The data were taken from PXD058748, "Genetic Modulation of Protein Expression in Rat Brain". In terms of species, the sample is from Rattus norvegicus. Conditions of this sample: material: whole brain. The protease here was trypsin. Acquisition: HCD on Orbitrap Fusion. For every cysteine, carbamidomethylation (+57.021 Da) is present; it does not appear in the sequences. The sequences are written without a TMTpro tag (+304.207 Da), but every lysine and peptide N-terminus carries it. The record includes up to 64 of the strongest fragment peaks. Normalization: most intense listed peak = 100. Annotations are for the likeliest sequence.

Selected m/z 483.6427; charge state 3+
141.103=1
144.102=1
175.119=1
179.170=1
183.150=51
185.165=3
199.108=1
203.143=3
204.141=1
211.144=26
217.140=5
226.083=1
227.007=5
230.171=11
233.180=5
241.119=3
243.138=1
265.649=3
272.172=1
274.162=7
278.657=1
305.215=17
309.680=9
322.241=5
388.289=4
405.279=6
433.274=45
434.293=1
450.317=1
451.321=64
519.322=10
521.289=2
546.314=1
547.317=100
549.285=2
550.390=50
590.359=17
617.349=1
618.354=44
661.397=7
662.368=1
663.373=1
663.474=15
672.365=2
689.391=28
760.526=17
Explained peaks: y(1) at 451.321; y(2) at 550.390; y(3) at 663.474; y(4) at 760.526; b(1) at 433.274; b(2) at 547.317; b(3) at 618.354; b(4) at 689.391; y(1)-NH3 at 434.293; b(4)-NH3 at 672.365; a(1) at 405.279; a(2) at 519.322; a(3) at 590.359; a(4) at 661.397; PL-CO internal at 183.150; PL internal at 211.144; whole tag at 305.215
Proposed sequence: QNAAPLVK
Confidence: 99%
Lower-ranked matches: none close
Mods: only the fixed ones; Theoretical neutral mass: 1447.9008 Da; Precursor error: +3.8 ppm; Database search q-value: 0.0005; Source protein: Adenylate kinase 5 (Ak5, A0A8I6GL77); Protein positions: 336-343; Protein's organism: Rattus norvegicus; Stretches of unproven order: none